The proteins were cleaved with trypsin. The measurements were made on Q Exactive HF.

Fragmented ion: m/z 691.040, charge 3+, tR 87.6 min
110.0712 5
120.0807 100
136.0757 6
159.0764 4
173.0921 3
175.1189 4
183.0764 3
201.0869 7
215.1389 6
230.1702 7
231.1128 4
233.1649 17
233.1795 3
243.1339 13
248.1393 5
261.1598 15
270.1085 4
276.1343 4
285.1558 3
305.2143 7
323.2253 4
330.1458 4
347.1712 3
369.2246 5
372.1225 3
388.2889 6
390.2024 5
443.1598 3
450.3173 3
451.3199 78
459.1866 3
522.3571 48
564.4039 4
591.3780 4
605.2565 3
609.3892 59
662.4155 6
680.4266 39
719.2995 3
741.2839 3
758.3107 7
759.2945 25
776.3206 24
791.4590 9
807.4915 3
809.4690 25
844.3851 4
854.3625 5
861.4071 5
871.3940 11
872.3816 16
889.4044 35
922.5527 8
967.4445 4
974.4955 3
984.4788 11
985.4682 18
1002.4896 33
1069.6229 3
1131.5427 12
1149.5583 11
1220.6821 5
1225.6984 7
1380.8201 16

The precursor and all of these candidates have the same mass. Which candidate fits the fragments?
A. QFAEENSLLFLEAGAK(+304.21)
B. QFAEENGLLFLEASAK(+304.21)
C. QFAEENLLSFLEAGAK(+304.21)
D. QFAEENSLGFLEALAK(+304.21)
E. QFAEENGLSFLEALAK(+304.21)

Answer: B (QFAEENGLLFLEASAK(+304.21)).

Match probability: 0.99
Annotation: 120.0807: immonium F; 451.3199: y1; 609.3892: y3; 522.3571: y2; 680.4266: y4; 889.4044: b8; 1002.4896: b9; 809.4690: y5; 759.2945: b7-NH3; 776.3206: b7; 985.4682: b9-NH3; 233.1649: int. LF-CO; 872.3816: b8-NH3; 261.1598: int. LF; 243.1339: int. LE; 1131.5427: b10-H2O; 984.4788: b9-H2O; 871.3940: b8-H2O; 1149.5583: b10; 791.4590: y5-H2O; 922.5527: y6; 305.2143: intact tag; 758.3107: b7-H2O; 201.0869: int. AE; 662.4155: y4-H2O; 215.1389: int. LE-CO; 861.4071: a8; 390.2024: int. FLE; 248.1393: a2; 330.1458: b3-NH3; 159.0764: int. AS; 591.3780: y3-H2O; 276.1343: b2; 183.0764: int. AE-H2O; 974.4955: a9; 347.1712: b3; 173.0921: int. AE-CO; 605.2565: b5; 719.2995: b6; 459.1866: b4-NH3; 285.1558: int. NGL; 1069.6229: y7